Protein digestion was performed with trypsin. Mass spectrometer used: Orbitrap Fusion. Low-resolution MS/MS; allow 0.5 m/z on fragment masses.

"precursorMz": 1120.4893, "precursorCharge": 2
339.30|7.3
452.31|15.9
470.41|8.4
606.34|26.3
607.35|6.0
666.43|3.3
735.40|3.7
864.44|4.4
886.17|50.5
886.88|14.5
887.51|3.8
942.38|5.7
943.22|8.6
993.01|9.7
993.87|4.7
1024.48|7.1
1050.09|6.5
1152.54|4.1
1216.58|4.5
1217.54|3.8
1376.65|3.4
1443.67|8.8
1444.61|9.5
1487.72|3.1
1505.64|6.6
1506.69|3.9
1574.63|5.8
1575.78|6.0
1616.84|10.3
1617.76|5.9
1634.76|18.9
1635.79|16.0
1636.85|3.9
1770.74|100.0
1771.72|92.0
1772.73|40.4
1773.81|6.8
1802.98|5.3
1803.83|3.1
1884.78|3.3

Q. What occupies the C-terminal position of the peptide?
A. K, lysine.

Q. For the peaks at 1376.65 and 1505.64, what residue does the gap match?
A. Spacing 128.99 -> glutamate (E), residue mass 129.04.

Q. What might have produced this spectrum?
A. AAITIPVMC[Carbamidomethyl]MQC[Carbamidomethyl]EEPAC[Carbamidomethyl]MK
Confidence in the match: secure

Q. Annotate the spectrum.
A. 606.34: y5 | 735.40: y6 | 864.44: y7 | 1024.48: y8 | 1152.54: y9 | 1443.67: y11 | 1574.63: y12 | 1770.74: y14 | 886.17: y14²⁺ | 942.38: y15²⁺ | 993.01: y16²⁺ | 470.41: b5 | 666.43: b7 | 1216.58: b11 | 1376.65: b12 | 1505.64: b13 | 1634.76: b14 | 1802.98: b16 | 339.30: b4-H2O | 452.31: b5-H2O | 1487.72: b13-H2O | 1616.84: b14-H2O | 607.35: y5+i | 1217.54: b11+i | 1444.61: y11+i | 1506.69: b13+i | 1575.78: y12+i | 1635.79: b14+i | 1771.72: y14+i | 1803.83: b16+i